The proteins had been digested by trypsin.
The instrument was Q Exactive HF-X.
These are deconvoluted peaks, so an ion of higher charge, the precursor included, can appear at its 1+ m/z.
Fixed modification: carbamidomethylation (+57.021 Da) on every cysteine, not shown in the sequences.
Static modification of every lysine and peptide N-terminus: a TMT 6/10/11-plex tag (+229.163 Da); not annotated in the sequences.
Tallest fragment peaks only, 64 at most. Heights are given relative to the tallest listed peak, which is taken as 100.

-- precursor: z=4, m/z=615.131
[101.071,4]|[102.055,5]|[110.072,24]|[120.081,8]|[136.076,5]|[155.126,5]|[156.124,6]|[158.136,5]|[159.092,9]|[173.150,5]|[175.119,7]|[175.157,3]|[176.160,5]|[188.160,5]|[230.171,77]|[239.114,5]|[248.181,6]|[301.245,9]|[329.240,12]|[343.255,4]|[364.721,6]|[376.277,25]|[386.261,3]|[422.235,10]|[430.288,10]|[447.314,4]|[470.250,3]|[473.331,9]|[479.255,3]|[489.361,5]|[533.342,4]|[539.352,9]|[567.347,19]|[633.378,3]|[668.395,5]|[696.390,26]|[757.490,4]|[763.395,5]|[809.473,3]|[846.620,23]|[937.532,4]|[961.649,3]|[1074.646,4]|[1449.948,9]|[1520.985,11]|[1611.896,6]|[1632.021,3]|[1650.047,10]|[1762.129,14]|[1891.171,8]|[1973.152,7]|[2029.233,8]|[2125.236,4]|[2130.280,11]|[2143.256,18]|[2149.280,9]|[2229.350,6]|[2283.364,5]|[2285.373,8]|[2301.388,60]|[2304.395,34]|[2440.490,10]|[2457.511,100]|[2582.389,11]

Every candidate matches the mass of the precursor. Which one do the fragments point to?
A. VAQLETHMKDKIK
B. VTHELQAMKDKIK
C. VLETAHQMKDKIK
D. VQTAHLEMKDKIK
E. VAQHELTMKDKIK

Option B, VTHELQAMKDKIK.

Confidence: near certain, 99%
Identified fragments:
101.07  Imm-Q
102.06  Imm-E
110.07  Imm-H
230.17  cleaved tag
301.25  a1
329.24  b1
376.28  y1
430.29  b2
489.36  y2
539.35  a3
567.35  b3
668.40  a4
696.39  b4
809.47  b5
846.62  y3
937.53  b6
961.65  y4
1449.95  y6
1520.99  y7
1611.90  b10
1632.02  y8-NH3
1762.13  y9
1891.17  y10
2457.51  parent